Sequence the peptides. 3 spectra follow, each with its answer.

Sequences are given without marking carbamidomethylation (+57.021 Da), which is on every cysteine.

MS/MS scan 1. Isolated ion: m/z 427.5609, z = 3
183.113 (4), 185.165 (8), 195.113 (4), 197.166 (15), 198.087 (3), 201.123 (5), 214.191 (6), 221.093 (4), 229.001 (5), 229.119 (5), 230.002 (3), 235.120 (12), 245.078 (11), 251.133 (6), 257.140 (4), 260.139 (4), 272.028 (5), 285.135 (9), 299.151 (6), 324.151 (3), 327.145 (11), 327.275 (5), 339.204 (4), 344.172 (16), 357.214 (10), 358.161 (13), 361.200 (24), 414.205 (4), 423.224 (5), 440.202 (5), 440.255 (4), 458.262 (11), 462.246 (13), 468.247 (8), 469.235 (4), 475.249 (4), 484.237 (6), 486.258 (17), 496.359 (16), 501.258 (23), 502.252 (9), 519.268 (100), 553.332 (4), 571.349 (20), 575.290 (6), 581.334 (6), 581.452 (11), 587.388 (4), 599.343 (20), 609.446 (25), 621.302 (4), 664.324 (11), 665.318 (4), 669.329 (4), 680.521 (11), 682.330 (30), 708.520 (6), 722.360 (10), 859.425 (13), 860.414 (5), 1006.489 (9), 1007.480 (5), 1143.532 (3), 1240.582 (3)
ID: KLDELYGTWR (confidence 99%)
PTMs: none | Elemental formula: C59H89N15O17 | Intensity explained: 59% | Neutral mass: 1279.661 Da
Interpreted peaks:
519.268: y4
682.330: y5
361.200: y2
501.258: y4-H2O
599.343: b5
571.349: a5
486.258: b4
344.172: y2-NH3
462.246: y3
358.161: internal LDE
235.120: b4-NH3 2+
664.324: y5-H2O
458.262: a4
245.078: internal DE
357.214: b3
468.247: b4-H2O
581.334: b5-H2O
214.191: a2
251.133: y4-H2O 2+
229.119: internal LD
201.123: internal LD-CO
221.093: internal YG
339.204: b3-H2O
260.139: y4 2+
469.235: b4-NH3
Apparently also in the isolation window: VLSAPPHFHFGQTNR/4 at m/z 427.73, with y5 575.290, y6 722.360, y7 859.425, y8 1006.489

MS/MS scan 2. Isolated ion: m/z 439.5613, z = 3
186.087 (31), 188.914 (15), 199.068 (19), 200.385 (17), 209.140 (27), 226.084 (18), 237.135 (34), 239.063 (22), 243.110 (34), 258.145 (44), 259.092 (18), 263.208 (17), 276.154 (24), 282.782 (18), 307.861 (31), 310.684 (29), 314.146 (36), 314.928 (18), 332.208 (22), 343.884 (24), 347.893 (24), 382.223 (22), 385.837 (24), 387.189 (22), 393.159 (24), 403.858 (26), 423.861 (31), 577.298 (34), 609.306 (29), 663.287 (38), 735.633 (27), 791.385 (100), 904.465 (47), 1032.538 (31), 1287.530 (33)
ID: VANQIKEEEEK (confidence 99%)
PTMs: none | Elemental formula: C55H93N15O22 | Intensity explained: 37% | Neutral mass: 1315.662 Da
Interpreted peaks:
791.385: y6
904.465: y7
258.145: y2-H2O
663.287: y5
314.146: internal ANQ
1032.538: y8
609.306: y10 2+
276.154: y2
387.189: y3-H2O

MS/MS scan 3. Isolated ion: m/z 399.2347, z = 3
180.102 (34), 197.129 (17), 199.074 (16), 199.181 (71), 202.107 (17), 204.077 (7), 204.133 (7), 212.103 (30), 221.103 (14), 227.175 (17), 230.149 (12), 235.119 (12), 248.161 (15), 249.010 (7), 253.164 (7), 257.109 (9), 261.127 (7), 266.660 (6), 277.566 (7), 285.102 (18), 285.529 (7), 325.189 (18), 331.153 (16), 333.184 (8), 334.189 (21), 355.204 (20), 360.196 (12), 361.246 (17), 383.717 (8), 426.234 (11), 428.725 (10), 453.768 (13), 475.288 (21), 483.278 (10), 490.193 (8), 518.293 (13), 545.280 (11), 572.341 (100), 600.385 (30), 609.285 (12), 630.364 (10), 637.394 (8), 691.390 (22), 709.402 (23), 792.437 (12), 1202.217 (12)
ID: LLLM[Oxidation]HPNLTK (confidence 99%)
PTMs: oxidation on M4 | Elemental formula: C54H94N14O14S | Intensity explained: 57% | Neutral mass: 1194.682 Da
Interpreted peaks:
572.341: y5
199.181: a2
212.103: internal PN
709.402: y6
691.390: y6-H2O
475.288: y4
355.204: y6 2+
325.189: internal PNL
285.102: internal M[Oxidation]H
227.175: b2
361.246: y3
248.161: y2
230.149: y2-H2O
235.119: internal HP
792.437: y7-CH4SO
426.234: internal PNLT
428.725: y7 2+
257.109: internal M[Oxidation]H-CO
261.127: internal LM[Oxidation]

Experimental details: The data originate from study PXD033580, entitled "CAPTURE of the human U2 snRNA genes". The biological source of the sample is Homo sapiens. CRISPR affinity purification in situ of regulatory elements (CAPTURE) was used to identify proteins associated with the tandemly repeated human U2 snRNA genes. HEK293 cells stably expressing biotinylated dCas9 and BirA were transfected with a guide RNA targeting the distal sequence element (DSE, guide 3) or the proximal sequence element (PSE, guide 6), or left without guide as a negative control. Crosslinked chromatin was pulled down with streptavidin and the proteins were identified by mass spectrometry. Digestion: trypsin. Fragment spectra were generated by HCD and measured on Q Exactive.